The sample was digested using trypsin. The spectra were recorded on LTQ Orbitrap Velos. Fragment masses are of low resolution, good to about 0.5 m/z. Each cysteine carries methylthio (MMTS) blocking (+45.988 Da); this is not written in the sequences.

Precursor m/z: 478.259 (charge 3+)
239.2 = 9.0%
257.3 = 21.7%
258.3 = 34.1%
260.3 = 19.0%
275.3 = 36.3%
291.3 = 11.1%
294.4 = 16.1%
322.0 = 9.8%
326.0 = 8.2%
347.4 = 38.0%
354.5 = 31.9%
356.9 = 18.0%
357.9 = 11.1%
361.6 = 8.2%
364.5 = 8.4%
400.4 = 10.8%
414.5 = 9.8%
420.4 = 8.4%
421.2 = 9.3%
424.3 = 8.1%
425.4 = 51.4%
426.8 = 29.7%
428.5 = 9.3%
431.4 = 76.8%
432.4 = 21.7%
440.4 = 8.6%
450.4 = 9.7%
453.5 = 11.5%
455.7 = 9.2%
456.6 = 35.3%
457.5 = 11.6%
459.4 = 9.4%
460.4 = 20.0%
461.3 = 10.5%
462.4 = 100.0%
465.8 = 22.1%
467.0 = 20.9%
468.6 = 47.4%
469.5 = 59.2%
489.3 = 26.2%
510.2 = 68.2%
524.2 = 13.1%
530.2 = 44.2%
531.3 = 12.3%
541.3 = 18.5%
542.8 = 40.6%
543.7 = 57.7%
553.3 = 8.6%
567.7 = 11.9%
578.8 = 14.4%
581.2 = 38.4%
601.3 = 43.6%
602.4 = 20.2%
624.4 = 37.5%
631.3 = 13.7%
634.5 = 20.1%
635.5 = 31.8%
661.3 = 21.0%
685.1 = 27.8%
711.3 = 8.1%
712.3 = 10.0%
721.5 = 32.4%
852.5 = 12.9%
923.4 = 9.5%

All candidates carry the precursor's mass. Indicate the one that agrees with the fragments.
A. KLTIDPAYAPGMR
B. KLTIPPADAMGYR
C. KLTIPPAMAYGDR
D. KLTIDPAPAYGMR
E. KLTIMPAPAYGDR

Answer C: KLTIPPAMAYGDR. Matches (b and y ions) = 6 for A, 9 for B, 18 for C, 4 for D and 12 for E.

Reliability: 99%
Peak assignments: 291.3 is y5^2, 326.0 is b6^2, 356.9 is y6^2, 361.6 is b7^2, 426.8 is b8^2, 462.4 is b9^2, 489.3 is y9^2, 510.2 is y4, 543.7 is b10^2, 553.3 is b5, 581.2 is y5, 712.3 is y6, 721.5 is b7, 852.5 is b8, 923.4 is b9